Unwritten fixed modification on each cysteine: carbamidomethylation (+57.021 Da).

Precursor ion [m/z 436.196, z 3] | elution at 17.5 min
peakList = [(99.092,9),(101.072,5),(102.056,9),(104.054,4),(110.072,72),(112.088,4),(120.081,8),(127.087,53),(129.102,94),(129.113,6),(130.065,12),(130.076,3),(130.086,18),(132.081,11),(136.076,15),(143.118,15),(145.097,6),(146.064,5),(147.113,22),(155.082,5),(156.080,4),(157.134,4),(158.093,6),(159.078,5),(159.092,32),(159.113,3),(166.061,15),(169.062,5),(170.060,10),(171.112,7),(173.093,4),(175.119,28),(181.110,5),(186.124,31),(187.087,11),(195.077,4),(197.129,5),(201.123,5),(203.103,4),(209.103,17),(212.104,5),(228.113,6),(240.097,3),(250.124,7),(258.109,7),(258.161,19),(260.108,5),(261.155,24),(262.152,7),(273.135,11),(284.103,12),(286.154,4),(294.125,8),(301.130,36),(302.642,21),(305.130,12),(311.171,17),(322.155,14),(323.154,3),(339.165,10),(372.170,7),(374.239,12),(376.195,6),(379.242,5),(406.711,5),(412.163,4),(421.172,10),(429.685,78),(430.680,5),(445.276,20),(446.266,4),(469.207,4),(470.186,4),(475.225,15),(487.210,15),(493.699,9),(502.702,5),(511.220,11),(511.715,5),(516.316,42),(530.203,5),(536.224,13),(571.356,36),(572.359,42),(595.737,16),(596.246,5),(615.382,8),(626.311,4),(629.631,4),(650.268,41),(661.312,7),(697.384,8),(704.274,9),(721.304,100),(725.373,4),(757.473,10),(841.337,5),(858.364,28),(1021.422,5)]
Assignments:
y1 +R: 175.12
y2 +S: 262.15
y3 +N: 376.20
y4 +C: 536.22
y5 +N: 650.27
y6 +A: 721.30
y7 +H: 858.36
y7 2+: 429.69
y8 +Y: 1021.42
y8 2+: 511.22
b2 +VW: 286.15
y1-NH3: 158.09
y6-NH3: 704.27
y7-NH3: 841.34
y7-NH3 2+: 421.17
y8-NH3 2+: 502.70
y9-NH3 2+: 595.74
a2: 258.16
YHA internal: 372.17
WYH internal: 487.21
H immonium: 110.07
R-NH3 immonium: 112.09
R immonium: 129.11
Y immonium: 136.08
W immonium: 159.09
Best match: VWYHANCNSR, very strong
Formula: C56H79N19O16S
Monoisotopic mass: 1305.5673 Da
Matched intensity: 38%
Bonds covered: 8 of 9
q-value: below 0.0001
From protein: ATP-dependent RNA helicase (EmuJ_000545600, A0A068Y0A4)
Organism: Echinococcus multilocularis
Neutral mass: 1305.566 Da
Stretches of unproven order: V1-W2

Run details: Organism(s): Echinococcus multilocularis. Sample conditions: material: metacestode vesicle tissue; method: nanoLC C18, Q Exactive, data-dependent label-free. Digestion enzyme: trypsin. Fragmented by HCD.